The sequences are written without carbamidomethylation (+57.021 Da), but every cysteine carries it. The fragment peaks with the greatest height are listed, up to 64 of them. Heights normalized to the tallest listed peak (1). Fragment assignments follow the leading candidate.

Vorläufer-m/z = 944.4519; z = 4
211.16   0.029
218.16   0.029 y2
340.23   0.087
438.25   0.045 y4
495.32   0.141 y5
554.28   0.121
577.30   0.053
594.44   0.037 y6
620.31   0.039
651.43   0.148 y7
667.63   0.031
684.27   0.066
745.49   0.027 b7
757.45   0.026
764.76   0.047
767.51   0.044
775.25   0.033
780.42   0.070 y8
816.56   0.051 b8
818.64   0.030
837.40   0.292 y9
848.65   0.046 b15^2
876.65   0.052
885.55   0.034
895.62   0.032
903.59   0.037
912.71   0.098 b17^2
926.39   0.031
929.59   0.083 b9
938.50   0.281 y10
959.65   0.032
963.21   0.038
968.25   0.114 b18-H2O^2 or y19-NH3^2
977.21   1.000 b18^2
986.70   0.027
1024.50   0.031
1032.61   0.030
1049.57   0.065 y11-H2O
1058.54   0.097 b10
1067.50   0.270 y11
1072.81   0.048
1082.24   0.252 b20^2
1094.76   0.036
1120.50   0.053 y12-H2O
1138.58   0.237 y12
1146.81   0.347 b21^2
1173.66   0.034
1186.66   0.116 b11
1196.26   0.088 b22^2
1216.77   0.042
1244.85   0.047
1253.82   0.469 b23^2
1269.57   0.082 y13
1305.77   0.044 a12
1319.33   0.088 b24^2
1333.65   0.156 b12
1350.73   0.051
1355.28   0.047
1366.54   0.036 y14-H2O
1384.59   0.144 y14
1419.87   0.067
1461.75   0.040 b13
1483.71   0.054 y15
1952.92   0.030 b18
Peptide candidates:
1. GFDTRPAALEQFKSFGAEPLEVDMAETGEGVGGYAK: very high, 99%
PTMs: none
Chemical formula: C167H252N42O56S
Theoretical neutral mass: 3773.7883 Da
Organism: Pogona vitticeps

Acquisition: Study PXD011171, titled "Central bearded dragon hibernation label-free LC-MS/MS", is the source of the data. Sample species: Pogona vitticeps. Digestion enzyme: trypsin. Acquisition was done on Orbitrap Fusion Lumos. Low-resolution MS/MS; allow 0.5 m/z on fragment masses.